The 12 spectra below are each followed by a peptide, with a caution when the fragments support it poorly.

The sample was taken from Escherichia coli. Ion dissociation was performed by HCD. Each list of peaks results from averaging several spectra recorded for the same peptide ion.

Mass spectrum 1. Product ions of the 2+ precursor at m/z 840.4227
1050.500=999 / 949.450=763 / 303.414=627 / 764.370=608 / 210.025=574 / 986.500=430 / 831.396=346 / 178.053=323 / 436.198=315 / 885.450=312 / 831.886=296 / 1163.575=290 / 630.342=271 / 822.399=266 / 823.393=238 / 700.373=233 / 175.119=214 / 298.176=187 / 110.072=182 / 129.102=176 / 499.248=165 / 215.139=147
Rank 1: LTTSNLTGQGGTINM(ox)R
Reliability: 90%
Competing matches: none
Modifications: oxidation on M15; Order taken from the database: L1-T2, T3-N5, G8-Q9, G10-I13, N14-M15
Fragment ions:
| m/z | ion |
|---|---|
| 175.119 | y1 |
| 436.198 | y3 |
| 764.370 | y7 |
| 949.450 | y9 |
| 1050.500 | y10 |
| 1163.575 | y11 |
| 215.139 | b2 |
| 630.342 | b6 |
| 700.373 | y7-CH4SO |
| 885.450 | y9-CH4SO |
| 986.500 | y10-CH4SO |
| 298.176 | b3-H2O |
| 499.248 | b5-H2O |

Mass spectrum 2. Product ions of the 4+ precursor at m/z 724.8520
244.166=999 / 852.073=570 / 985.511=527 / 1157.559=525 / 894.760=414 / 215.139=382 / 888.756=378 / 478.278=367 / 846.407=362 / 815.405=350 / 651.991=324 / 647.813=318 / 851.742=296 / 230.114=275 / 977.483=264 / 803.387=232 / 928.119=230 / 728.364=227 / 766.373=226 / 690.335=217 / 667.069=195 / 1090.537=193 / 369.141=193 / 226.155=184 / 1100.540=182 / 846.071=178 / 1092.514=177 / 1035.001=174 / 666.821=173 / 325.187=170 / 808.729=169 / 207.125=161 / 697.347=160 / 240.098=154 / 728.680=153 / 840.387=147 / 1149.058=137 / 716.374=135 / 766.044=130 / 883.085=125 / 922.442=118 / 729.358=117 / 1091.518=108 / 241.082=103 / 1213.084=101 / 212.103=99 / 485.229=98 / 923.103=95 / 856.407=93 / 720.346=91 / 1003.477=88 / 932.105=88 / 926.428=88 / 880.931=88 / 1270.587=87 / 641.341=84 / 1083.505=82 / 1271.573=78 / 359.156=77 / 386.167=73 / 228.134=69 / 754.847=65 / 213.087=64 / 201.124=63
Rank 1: LTQEQLDN(deam)FRQEVHGN(deam)GLSSYPHPK
Reliability: 99%
Competing matches: none
Modifications: deamidation on N8 and deamidation on N16; Order taken from the database: L1-T2, F9-E12, G17-L18, P22-H23, P24-K25
Fragment ions:
| m/z | ion |
|---|---|
| 244.166 | y2 |
| 478.278 | y4 |
| 641.341 | y5 |
| 815.405 | y7 |
| 985.511 | y9 |
| 1100.540 | y10 |
| 1157.559 | y11 |
| 647.813 | y12(2+) |
| 697.347 | y13(2+) |
| 977.483 | y17(2+) |
| 651.991 | y17(3+) |
| 1035.001 | y18(2+) |
| 690.335 | y18(3+) |
| 1092.514 | y19(2+) |
| 728.680 | y19(3+) |
| 1149.058 | y20(2+) |
| 766.373 | y20(3+) |
| 1213.084 | y21(2+) |
| 852.073 | y22(3+) |
| 894.760 | y23(3+) |
| 215.139 | b2 |
| 226.155 | y2-H2O |
| 1083.505 | y10-NH3 |
| 325.187 | b3-H2O |
| 720.346 | parent-H2O(4+) |
| 201.124 | LS internal |
| 212.103 | TQ-H2O internal |
| 230.114 | TQ internal |
| 359.156 | TQE internal |
| 386.167 | QEQ internal |

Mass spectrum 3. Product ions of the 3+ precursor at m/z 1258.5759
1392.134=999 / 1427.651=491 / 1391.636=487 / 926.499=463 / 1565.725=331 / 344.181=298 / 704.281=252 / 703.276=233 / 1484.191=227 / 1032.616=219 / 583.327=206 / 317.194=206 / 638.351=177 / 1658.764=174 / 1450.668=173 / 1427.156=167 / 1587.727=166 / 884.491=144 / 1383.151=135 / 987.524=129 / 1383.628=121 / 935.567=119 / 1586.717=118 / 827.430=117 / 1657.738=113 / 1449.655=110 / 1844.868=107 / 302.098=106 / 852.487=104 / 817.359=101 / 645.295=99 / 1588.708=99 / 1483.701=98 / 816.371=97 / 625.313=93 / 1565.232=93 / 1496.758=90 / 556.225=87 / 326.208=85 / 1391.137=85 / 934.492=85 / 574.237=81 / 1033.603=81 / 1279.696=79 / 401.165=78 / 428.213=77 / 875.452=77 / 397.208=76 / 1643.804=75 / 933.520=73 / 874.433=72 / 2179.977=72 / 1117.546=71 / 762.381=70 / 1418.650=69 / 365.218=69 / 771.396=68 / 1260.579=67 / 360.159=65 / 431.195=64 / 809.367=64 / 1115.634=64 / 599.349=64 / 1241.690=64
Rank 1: MLDEGVYLAPSAFEAGFMSVAHSMEDINN(deam)TIDAAR
Reliability: 45%
Competing matches: MLDEGVYLAPSAFEAGFMSVAHSMEDIN(deam)NTIDAAR [45%]
Same sequence; the site is what is uncertain.
Fragment ions under the best match:
| m/z | ion |
|---|---|
| 317.194 | y3 |
| 875.452 | y8 |
| 1450.668 | y13 |
| 1587.727 | y14 |
| 1658.764 | y15 |
| 1844.868 | y17 |
| 2179.977 | y20 |
| 1391.636 | y26(2+) |
| 1427.156 | y27(2+) |
| 1483.701 | y28(2+) |
| 1565.232 | y29(2+) |
| 360.159 | b3 |
| 645.295 | b6 |
| 1383.151 | y26-NH3(2+) |
| 1418.650 | y27-NH3(2+) |
| 302.098 | DEG internal |
| 401.165 | DEGV internal |
| 1392.134 | y26(2+)+i |
| 1427.651 | y27(2+)+i |
| 1484.191 | y28(2+)+i |
| 1565.725 | y29(2+)+i |
| 1588.708 | y14+i |

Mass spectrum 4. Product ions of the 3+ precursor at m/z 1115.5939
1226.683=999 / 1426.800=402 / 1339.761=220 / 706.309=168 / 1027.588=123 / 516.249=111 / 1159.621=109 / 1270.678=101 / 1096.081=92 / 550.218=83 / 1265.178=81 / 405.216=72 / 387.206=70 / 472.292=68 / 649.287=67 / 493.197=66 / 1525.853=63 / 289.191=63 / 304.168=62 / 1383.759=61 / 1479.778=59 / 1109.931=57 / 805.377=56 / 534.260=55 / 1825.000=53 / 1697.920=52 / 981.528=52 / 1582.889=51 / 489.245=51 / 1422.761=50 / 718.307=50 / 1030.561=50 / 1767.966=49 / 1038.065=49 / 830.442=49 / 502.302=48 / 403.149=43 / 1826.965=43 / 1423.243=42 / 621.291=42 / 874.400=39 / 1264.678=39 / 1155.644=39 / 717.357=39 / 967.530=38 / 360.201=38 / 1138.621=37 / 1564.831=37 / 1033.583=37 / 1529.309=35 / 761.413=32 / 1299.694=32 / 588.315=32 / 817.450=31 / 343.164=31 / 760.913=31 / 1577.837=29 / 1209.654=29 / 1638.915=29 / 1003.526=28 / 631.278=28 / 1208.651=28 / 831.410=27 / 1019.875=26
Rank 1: MDQAGIIRDLLIWLEGHLDQPLSLDNVAAK
Reliability: 90%
Competing matches: none
Modifications: none; Order taken from the database: M1-D2, Q3-L11, P21-L22, S23-D25, N26-V27, A28-K30
Fragment ions:
| m/z | ion |
|---|---|
| 289.191 | y3 |
| 502.302 | y5 |
| 817.450 | y8 |
| 1027.588 | y10 |
| 1155.644 | y11 |
| 1270.678 | y12 |
| 1383.759 | y13 |
| 760.913 | y14(2+) |
| 1577.837 | y15 |
| 1003.526 | y18(2+) |
| 1033.583 | y28(3+) |
| 1226.683 | b11 |
| 1339.761 | b12 |
| 1525.853 | b13 |
| 1638.915 | b14 |
| 1767.966 | b15 |
| 1825.000 | b16 |
| 981.528 | b17(2+) |
| 1038.065 | b18(2+) |
| 1159.621 | b20(2+) |
| 1264.678 | b22(2+) |
| 1138.621 | y11-NH3 |
| 1208.651 | b11-H2O |
| 1209.654 | b11-NH3 |
| 1299.694 | b23-NH3(2+) |
| 1109.931 | parent-NH3(3+) |
| 343.164 | LDN internal |
| 761.413 | y14(2+)+i |
| 1265.178 | b22(2+)+i |

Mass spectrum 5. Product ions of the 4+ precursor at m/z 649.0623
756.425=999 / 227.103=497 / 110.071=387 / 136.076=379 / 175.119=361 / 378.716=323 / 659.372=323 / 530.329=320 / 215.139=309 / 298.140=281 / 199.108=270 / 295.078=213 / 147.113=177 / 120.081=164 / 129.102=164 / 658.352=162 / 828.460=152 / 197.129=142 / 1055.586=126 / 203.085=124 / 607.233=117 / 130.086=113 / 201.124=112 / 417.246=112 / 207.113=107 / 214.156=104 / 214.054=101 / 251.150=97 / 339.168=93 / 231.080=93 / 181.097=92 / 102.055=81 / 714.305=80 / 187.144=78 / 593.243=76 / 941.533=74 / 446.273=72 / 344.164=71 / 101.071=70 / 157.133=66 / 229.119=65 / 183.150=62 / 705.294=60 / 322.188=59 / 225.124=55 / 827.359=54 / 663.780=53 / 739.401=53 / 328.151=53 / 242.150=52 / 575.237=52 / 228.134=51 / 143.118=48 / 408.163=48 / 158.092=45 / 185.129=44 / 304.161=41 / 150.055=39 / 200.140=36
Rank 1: M(ox)M(ox)IDEDTHAHLTPEAIPELLER
Reliability: 99%
Competing matches: none
Modifications: oxidation on M1 and oxidation on M2; Order taken from the database: D4-H10, P13-I16
Fragment ions:
| m/z | ion |
|---|---|
| 175.119 | y1 |
| 304.161 | y2 |
| 417.246 | y3 |
| 530.329 | y4 |
| 659.372 | y5 |
| 756.425 | y6 |
| 378.716 | y6(2+) |
| 295.078 | b2 |
| 408.163 | b3 |
| 607.233 | b10(2+) |
| 663.780 | b11(2+) |
| 714.305 | b12(2+) |
| 158.092 | y1-NH3 |
| 739.401 | y6-NH3 |
| 231.080 | b2-CH4SO |
| 344.164 | b3-CH4SO |
| 705.294 | b12-H2O(2+) |
| 157.133 | AI-CO internal |
| 181.097 | TP-H2O internal |
| 185.129 | AI internal |
| 187.144 | LT-CO internal |
| 197.129 | LT-H2O internal |
| 199.108 | TP internal |
| 201.124 | ID-CO internal |
| 215.139 | LT internal |
| 227.103 | PE internal |
| 229.119 | ID internal |
| 251.150 | HL internal |
| 298.140 | PEA internal |
| 322.188 | AHL internal |
| 328.151 | TPE internal |
| 102.055 | Imm-E |
| 110.071 | Imm-H |

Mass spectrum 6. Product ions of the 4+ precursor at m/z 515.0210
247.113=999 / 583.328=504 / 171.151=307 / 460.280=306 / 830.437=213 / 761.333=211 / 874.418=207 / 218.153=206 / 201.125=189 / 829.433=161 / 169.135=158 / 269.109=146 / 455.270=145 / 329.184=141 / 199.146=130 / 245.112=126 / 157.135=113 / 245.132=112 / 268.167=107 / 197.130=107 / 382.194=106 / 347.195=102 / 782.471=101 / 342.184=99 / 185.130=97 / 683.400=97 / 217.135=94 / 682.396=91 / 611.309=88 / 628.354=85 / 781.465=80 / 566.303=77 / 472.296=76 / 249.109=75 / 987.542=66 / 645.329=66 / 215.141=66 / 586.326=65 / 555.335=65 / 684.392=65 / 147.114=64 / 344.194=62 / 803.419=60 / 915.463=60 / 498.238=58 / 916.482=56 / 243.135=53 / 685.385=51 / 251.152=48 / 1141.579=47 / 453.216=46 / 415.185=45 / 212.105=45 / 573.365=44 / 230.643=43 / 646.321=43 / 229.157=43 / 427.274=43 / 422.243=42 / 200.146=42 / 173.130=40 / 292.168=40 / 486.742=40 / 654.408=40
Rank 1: MHITYDLPVAIDDIIEAK
Reliability: 99%
Competing matches: none
Modifications: none; Order taken from the database: M1-H2, T4-D6, P8-V9
Fragment ions:
| m/z | ion |
|---|---|
| 147.114 | y1 |
| 218.153 | y2 |
| 347.195 | y3 |
| 460.280 | y4 |
| 230.643 | y4(2+) |
| 573.365 | y5 |
| 803.419 | y7 |
| 987.542 | y9 |
| 269.109 | b2 |
| 382.194 | b3 |
| 761.333 | b6 |
| 874.418 | b7 |
| 1141.579 | b10 |
| 201.125 | y2-NH3 |
| 329.184 | y3-H2O |
| 583.328 | y11-H2O(2+) |
| 268.167 | PVA internal |
| 415.185 | AIDD internal |
| 611.309 | PVAIDD internal |

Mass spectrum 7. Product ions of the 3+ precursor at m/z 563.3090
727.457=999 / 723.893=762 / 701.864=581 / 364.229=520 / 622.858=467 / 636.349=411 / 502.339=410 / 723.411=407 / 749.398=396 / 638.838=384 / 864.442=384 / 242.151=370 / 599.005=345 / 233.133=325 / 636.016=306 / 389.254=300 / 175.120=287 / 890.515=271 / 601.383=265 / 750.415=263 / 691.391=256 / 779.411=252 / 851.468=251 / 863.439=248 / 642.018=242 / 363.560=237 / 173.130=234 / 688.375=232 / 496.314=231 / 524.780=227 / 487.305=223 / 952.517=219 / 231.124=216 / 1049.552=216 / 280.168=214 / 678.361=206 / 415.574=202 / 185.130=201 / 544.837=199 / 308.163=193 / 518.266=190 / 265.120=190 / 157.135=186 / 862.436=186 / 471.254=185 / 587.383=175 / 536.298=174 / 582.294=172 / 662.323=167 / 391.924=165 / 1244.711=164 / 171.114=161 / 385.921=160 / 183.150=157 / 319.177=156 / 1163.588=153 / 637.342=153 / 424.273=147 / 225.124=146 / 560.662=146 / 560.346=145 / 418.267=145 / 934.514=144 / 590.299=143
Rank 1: LQAVLDNGKAAEVFGR
Reliability: 99%
Competing matches: none
Modifications: none; Order taken from the database: L1-Q2, G8-K9, A11-G15
Fragment ions:
| m/z | ion |
|---|---|
| 175.120 | y1 |
| 678.361 | y6 |
| 749.398 | y7 |
| 934.514 | y9 |
| 524.780 | y10(2+) |
| 1163.588 | y11 |
| 582.294 | y11(2+) |
| 638.838 | y12(2+) |
| 688.375 | y13(2+) |
| 723.893 | y14(2+) |
| 242.151 | b2 |
| 590.299 | y5-NH3 |
| 779.411 | y15-NH3(2+) |
| 225.124 | b2-NH3 |

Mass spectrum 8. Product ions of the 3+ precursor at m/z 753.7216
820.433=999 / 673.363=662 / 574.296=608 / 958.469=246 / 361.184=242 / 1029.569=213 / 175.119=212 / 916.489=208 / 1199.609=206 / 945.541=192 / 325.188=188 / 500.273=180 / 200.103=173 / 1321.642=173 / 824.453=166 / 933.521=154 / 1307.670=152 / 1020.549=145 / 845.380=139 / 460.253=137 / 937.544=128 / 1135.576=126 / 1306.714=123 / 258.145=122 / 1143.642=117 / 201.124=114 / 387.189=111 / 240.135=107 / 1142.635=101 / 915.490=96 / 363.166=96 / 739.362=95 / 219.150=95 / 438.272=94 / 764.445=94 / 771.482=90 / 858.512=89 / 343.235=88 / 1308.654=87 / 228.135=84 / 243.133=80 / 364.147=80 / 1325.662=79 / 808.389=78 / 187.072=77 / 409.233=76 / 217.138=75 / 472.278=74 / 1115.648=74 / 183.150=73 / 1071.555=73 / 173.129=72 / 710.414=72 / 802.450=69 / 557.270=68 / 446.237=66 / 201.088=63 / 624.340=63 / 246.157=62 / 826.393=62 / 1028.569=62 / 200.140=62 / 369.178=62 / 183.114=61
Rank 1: LSGLEPLN(deam)IGEDSLFVNVGER
Reliability: 99%
Competing matches: none
Modifications: deamidation on N8; Order taken from the database: L1-S2, L4-E5, P6-L7, N8-I9, G10-E11, G19-E20
Fragment ions:
| m/z | ion |
|---|---|
| 175.119 | y1 |
| 361.184 | y3 |
| 460.253 | y4 |
| 574.296 | y5 |
| 673.363 | y6 |
| 820.433 | y7 |
| 933.521 | y8 |
| 1020.549 | y9 |
| 1135.576 | y10 |
| 1321.642 | y12 |
| 201.124 | b2 |
| 258.145 | b3 |
| 500.273 | b5 |
| 710.414 | b7 |
| 557.270 | y5-NH3 |
| 916.489 | y8-NH3 |
| 183.114 | b2-H2O |
| 240.135 | b3-H2O |
| 173.129 | a2 |
| 472.278 | a5 |
| 187.072 | GE internal |
| 243.133 | LE internal |
| 387.189 | SGLE internal |

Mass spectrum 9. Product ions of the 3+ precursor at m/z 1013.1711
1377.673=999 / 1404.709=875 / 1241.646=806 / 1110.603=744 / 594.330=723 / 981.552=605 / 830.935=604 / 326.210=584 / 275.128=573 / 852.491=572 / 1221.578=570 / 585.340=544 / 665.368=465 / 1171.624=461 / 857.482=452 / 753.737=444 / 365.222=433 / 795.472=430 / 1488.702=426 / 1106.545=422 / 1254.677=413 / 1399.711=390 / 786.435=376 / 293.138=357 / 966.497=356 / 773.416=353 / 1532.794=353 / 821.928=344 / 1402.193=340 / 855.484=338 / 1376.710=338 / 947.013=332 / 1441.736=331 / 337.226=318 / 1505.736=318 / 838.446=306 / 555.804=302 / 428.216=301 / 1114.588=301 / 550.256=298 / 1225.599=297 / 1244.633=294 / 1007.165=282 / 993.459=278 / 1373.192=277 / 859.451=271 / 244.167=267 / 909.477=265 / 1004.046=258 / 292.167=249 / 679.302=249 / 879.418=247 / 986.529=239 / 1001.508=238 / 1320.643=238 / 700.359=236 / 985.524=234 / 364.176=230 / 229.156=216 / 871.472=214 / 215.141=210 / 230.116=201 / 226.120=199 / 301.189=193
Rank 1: LRDLSPLWEMYKQGVDLNSIEWAHH
Reliability: 99%
Competing matches: none
Modifications: none; Order taken from the database: L1-S5, P6-L7, S19-I20
Fragment ions:
| m/z | ion |
|---|---|
| 293.138 | y2 |
| 364.176 | y3 |
| 550.256 | y4 |
| 679.302 | y5 |
| 879.418 | y7 |
| 993.459 | y8 |
| 1106.545 | y9 |
| 1221.578 | y10 |
| 1320.643 | y11 |
| 1377.673 | y12 |
| 1505.736 | y13 |
| 585.340 | b5 |
| 795.472 | b7 |
| 981.552 | b8 |
| 1110.603 | b9 |
| 555.804 | b9(2+) |
| 1241.646 | b10 |
| 1404.709 | b11 |
| 1532.794 | b12 |
| 830.935 | b13(2+) |
| 859.451 | b14(2+) |
| 966.497 | b16(2+) |
| 1244.633 | b21(2+) |
| 1373.192 | b23(2+) |
| 1441.736 | b24(2+) |
| 275.128 | y2-H2O |
| 1488.702 | y13-NH3 |
| 665.368 | b6-NH3 |
| 821.928 | b13-H2O(2+) |
| 1376.710 | a11 |
| 1007.165 | parent-H2O(3+) |
| 292.167 | YK internal |

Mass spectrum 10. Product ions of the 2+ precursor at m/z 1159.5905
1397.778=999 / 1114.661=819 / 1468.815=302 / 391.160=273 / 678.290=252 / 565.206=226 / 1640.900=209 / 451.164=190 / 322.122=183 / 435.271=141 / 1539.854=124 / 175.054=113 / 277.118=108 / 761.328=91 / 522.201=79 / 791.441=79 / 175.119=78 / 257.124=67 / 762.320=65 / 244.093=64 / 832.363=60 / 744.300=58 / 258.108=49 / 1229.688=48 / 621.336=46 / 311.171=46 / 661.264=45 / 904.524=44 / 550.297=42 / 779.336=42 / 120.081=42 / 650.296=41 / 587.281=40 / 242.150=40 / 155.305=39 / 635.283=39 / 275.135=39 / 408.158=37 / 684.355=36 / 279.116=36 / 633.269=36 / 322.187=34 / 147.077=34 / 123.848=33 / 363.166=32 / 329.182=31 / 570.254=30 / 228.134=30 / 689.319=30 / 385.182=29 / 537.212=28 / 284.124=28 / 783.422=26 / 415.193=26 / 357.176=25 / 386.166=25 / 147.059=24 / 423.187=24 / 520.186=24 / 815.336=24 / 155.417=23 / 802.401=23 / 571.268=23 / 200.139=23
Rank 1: (ac)-MFEN(deam)ITAAPADPILGLADLFR
Reliability: 99%
Competing matches: none
Modifications: acetylation on the N-terminus and deamidation on N4; Order taken from the database: M1-I5, P9-A10, P12-I13, G15-L16
Fragment ions:
| m/z | ion |
|---|---|
| 175.119 | y1 |
| 322.187 | y2 |
| 435.271 | y3 |
| 550.297 | y4 |
| 621.336 | y5 |
| 791.441 | y7 |
| 904.524 | y8 |
| 1114.661 | y10 |
| 1229.688 | y11 |
| 1397.778 | y13 |
| 1468.815 | y14 |
| 1539.854 | y15 |
| 1640.900 | y16 |
| 242.150 | GLA internal |
| 277.118 | FE internal |
| 284.124 | PAD internal |
| 311.171 | AAPA internal |
| 357.176 | GLAD internal |
| 120.081 | Imm-F |

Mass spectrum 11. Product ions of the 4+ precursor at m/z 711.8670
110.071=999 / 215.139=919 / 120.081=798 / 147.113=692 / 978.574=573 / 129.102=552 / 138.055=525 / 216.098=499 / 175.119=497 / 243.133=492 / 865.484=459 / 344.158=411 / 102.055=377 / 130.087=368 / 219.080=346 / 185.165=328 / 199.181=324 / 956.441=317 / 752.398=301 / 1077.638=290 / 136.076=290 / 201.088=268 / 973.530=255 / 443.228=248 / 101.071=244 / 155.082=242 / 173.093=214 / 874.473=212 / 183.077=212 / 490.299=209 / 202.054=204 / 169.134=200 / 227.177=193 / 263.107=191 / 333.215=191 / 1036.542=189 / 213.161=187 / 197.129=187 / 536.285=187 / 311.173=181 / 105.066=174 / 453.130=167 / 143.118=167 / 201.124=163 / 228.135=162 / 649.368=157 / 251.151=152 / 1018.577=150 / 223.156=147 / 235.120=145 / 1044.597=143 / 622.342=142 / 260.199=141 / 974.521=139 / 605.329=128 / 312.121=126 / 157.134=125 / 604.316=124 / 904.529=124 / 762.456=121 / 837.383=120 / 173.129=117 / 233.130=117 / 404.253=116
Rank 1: LVADHLIAAN(deam)LAGHDSHGIGM(ox)IPSYVR
Reliability: 90%
Competing matches: none
Modifications: deamidation on N10 and oxidation on M21; Order taken from the database: L1-V2, A3-H5, N10-I22, P23-V26
Fragment ions:
| m/z | ion |
|---|---|
| 175.119 | y1 |
| 311.173 | y5(2+) |
| 213.161 | b2 |
| 536.285 | b5 |
| 649.368 | b6 |
| 762.456 | b7 |
| 904.529 | b9 |
| 604.316 | y5-NH3 |
| 874.473 | y8-CH4SO |
| 1044.597 | y10-CH4SO |
| 622.342 | b13-NH3(2+) |
| 185.165 | a2 |
| 228.135 | GIG internal |
| 110.071 | Imm-H |
| 136.076 | Imm-Y |

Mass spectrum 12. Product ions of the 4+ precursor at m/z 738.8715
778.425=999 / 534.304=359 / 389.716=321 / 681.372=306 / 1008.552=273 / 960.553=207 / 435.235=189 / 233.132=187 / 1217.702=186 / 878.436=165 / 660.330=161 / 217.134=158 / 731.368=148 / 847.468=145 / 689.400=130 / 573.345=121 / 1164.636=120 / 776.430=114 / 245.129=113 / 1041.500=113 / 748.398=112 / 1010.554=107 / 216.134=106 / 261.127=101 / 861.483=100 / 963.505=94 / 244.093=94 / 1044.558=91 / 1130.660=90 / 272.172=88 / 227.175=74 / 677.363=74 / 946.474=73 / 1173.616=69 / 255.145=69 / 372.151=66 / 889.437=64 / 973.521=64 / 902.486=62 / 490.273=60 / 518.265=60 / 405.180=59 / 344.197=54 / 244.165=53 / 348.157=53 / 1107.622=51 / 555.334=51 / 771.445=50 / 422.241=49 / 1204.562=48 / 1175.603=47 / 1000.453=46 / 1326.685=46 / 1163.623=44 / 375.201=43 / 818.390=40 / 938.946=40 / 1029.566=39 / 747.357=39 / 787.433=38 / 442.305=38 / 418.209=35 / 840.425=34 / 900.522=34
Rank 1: LLSKMPTMAAMC(cam)YKYSIGQPFVYPR
Reliability: 99%
Competing matches: none
Modifications: carbamidomethylation on C12; Order taken from the database: S3-K4, P6-T7, C12-K14, G18-Q19, P24-R25
Fragment ions:
| m/z | ion |
|---|---|
| 272.172 | y2 |
| 435.235 | y3 |
| 534.304 | y4 |
| 681.372 | y5 |
| 778.425 | y6 |
| 389.716 | y6(2+) |
| 963.505 | y8 |
| 1163.623 | y10 |
| 1326.685 | y11 |
| 889.437 | y14(2+) |
| 227.175 | b2 |
| 442.305 | b4 |
| 573.345 | b5 |
| 771.445 | b7 |
| 902.486 | b8 |
| 973.521 | b9 |
| 1044.558 | b10 |
| 1175.603 | b11 |
| 938.946 | b16(2+) |
| 255.145 | y2-NH3 |
| 418.209 | y3-NH3 |
| 946.474 | y8-NH3 |
| 555.334 | b5-H2O |
| 216.134 | SK internal |
| 217.134 | PF-CO internal |
| 233.132 | YP-CO internal |
| 245.129 | PF internal |
| 261.127 | YP internal |
| 344.197 | PFV internal |